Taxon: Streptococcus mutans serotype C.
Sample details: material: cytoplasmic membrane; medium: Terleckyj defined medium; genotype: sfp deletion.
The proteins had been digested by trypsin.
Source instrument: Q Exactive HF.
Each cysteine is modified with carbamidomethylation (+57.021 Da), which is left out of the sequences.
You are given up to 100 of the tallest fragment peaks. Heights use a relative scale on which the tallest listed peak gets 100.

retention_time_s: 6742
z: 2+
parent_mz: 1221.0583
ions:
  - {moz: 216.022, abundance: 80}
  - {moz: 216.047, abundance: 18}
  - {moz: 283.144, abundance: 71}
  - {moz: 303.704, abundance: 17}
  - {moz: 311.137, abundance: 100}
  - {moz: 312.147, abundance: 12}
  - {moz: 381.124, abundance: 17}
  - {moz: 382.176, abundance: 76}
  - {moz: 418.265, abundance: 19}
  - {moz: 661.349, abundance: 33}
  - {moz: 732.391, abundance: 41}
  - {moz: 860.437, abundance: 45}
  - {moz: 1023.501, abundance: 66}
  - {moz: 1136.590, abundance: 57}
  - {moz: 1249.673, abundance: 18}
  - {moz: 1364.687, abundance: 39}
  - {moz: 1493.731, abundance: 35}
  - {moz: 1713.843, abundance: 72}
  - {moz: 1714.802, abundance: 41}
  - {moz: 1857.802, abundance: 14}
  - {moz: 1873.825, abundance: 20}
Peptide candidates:
1. FYAWCGYEDILYQANETAVK (0.99)
Modifications: only the fixed ones
Elemental formula: C113H157N25O34S
Share of listed intensity explained: 77%
Backbone bonds with an ion: 12 of 19
Protein: Esterase family protein (IGS65_001445, A0AAX1K348)
Protein positions: 199-218
Taxon: Streptococcus mutans
Order taken from the database: F1-Y2, W4-C5, G6-Y7, N15-E16, T17-K20
Fragment ions: 418.265 y4, 661.349 y6 +NE, 732.391 y7 +A, 860.437 y8 +Q, 1023.501 y9 +Y, 1136.590 y10 +L, 1249.673 y11 +I, 1364.687 y12 +D, 1493.731 y13 +E, 1713.843 y15 +GY, 311.137 b2 +FY, 382.176 b3 +A, 283.144 a2, 381.124 internal CGY